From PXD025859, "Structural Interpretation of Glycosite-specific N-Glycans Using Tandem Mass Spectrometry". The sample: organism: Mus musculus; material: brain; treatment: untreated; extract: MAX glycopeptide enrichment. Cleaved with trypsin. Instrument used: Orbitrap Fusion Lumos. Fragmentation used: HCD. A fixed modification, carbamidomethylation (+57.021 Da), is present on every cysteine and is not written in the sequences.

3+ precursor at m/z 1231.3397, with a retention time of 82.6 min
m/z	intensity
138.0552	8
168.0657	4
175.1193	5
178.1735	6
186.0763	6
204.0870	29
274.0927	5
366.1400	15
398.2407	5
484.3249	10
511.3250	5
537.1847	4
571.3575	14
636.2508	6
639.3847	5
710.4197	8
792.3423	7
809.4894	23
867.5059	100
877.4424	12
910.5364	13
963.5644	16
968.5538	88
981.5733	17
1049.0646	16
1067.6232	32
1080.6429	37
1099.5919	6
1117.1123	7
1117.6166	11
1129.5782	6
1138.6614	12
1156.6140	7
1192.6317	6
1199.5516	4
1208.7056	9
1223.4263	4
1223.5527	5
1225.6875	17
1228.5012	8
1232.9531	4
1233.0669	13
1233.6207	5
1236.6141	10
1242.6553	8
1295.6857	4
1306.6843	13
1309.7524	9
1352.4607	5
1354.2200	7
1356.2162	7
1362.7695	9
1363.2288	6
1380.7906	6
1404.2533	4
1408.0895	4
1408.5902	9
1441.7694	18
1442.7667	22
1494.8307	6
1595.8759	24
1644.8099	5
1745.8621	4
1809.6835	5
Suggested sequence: AQVVLQAVTAVQTANTPLSGTTVSESAVTPAQSPVLR
Conf.: very high
PTMs: none; Precursor mass error: +4.9 ppm; Explained intensity: 70%; Bonds covered: 22 of 36; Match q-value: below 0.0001; Organism: Mus musculus; Stretches of unproven order: A1-V4, P17-V23, S24-E25, P30-Q32, P34-L36
Matched peaks: 867.5059 [y8] | 968.5538 [y9] | 1080.6429 [b11] | 1067.6232 [y10] | 1595.8759 [b16] | 809.4894 [b8] | 1442.7667 [y14 iso1] | 1441.7694 [y14] | 1225.6875 [y12] | 981.5733 [b10] | 963.5644 [b10-H2O] | 1049.0646 [y21²⁺] | 571.3575 [y5] | 1306.6843 [y26²⁺] | 910.5364 [b9] | 1138.6614 [y11] | 484.3249 [y4] | 1362.7695 [b14-H2O] | 1208.7056 [b12] | 1309.7524 [b13] | 710.4197 [b7] | 1242.6553 [y25²⁺] | 1156.6140 [y23²⁺] | 1356.2162 [y27²⁺] | 1380.7906 [b14] | 1099.5919 [y22²⁺] | 1494.8307 [b15] | 175.1193 [y1] | 511.3250 [b5] | 639.3847 [b6] | 398.2407 [b4]